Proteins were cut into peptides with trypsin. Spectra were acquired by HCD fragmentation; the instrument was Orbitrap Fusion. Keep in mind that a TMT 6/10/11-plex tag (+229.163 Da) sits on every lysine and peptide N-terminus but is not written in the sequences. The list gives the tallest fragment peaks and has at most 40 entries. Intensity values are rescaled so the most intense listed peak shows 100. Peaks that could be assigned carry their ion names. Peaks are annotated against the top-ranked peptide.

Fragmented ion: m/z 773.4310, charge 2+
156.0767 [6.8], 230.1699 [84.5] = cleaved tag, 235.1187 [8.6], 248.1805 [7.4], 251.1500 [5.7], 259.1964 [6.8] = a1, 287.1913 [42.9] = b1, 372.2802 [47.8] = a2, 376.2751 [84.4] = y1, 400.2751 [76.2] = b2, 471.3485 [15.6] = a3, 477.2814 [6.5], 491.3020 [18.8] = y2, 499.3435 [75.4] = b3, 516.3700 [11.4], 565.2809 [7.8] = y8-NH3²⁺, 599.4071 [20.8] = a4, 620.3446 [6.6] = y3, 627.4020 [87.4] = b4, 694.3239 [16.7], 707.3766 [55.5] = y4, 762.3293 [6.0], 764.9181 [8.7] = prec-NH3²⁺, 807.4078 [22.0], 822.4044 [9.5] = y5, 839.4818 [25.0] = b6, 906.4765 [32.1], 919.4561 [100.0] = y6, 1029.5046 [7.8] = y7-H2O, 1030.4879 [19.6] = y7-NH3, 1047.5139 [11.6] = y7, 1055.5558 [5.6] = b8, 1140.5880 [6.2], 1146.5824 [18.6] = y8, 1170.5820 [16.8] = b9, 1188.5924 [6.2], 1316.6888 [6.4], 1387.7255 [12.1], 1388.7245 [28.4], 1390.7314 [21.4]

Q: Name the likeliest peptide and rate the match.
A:
#1 GIVQPDSEDK | 99%

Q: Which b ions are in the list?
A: b1, b2, b3, b4, b6, b8 and b9.